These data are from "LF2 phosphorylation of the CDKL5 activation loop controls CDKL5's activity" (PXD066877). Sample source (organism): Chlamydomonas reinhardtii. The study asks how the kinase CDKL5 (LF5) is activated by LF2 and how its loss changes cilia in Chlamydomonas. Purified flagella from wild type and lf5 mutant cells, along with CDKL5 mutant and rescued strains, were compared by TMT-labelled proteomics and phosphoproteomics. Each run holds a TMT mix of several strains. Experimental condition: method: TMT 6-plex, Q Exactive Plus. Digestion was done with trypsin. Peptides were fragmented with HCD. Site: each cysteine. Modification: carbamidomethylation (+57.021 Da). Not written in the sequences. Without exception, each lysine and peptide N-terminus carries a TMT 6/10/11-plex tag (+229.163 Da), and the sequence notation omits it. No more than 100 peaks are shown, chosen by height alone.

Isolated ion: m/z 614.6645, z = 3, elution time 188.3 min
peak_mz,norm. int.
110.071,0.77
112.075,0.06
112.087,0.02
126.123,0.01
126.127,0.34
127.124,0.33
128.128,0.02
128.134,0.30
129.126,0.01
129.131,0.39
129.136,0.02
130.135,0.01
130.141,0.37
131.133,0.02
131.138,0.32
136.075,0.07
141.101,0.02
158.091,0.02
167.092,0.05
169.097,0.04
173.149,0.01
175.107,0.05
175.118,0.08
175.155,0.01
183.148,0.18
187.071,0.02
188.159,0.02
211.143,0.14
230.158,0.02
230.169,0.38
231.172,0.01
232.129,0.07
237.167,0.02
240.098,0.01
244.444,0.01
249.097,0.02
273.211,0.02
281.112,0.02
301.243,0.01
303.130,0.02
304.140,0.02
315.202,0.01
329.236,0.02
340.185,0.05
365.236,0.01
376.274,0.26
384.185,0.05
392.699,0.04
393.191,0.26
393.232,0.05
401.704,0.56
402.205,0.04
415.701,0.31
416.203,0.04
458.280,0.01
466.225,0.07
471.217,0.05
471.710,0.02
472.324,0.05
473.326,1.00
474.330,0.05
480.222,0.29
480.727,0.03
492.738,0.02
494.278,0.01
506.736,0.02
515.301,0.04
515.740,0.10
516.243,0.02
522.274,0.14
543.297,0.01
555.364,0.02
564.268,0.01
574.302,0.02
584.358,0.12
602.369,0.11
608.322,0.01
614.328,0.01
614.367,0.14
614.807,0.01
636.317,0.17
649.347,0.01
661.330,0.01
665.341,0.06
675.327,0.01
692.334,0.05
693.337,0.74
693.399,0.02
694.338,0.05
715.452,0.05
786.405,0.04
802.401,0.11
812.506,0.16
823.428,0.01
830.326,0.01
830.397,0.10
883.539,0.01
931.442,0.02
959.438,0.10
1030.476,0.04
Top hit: YENGHEAPLEPK
Est. probability: 99%
Chemical formula: C77[13C]8H130N18[15N]2O25
Calculated monoisotopic mass: 1840.9725 Da
Error: -0.5 ppm
Matched intensity: 79%
Backbone bonds with an ion: 11 of 11
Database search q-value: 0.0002
From protein: Uncharacterized protein (CHLRE_12g513650v5, A8JHA7)
Position in protein: 60-71
Residues whose order the peaks leave open: none
Peak labels: 110.071 (imm. H) | 126.123 (reporter ion) | 126.127 (reporter ion) | 127.124 (reporter ion) | 128.128 (reporter ion) | 128.134 (reporter ion) | 129.126 (reporter ion) | 129.131 (reporter ion) | 129.136 (reporter ion) | 130.135 (reporter ion) | 130.141 (reporter ion) | 131.133 (reporter ion) | 131.138 (reporter ion) | 136.075 (imm. Y) | 141.101 (int(AP-CO)) | 169.097 (int(AP)) | 183.148 (int(PL-CO)) | 211.143 (int(PL)) | 230.169 (cleaved tag) | 231.172 (cleaved tag iso1) | 237.167 (y2^2+) | 340.185 (int(PLE)) | 365.236 (a1) | 376.274 (y1) | 393.232 (b1) | 415.701 (b5^2+) | 416.203 (b5^2+ iso1) | 471.217 (b6-H2O^2+) | 471.710 (b6-NH3^2+) | 473.326 (y2) | 474.330 (y2 iso1) | 480.222 (b6^2+) | 480.727 (b6^2+ iso1) | 494.278 (a2) | 506.736 (b7-H2O^2+) | 515.740 (b7^2+) | 516.243 (b7^2+ iso1) | 522.274 (b2) | 564.268 (b8^2+) | 584.358 (y3-H2O) | 602.369 (y3) | 608.322 (a3) | 636.317 (b3) | 665.341 (a4) | 675.327 (b4-H2O) | 693.337 (b4) | 694.338 (b4 iso1) | 715.452 (y4) | 802.401 (a5) | 812.506 (y5) | 830.397 (b5) | 883.539 (y6) | 931.442 (a6) | 959.438 (b6) | 1030.476 (b7)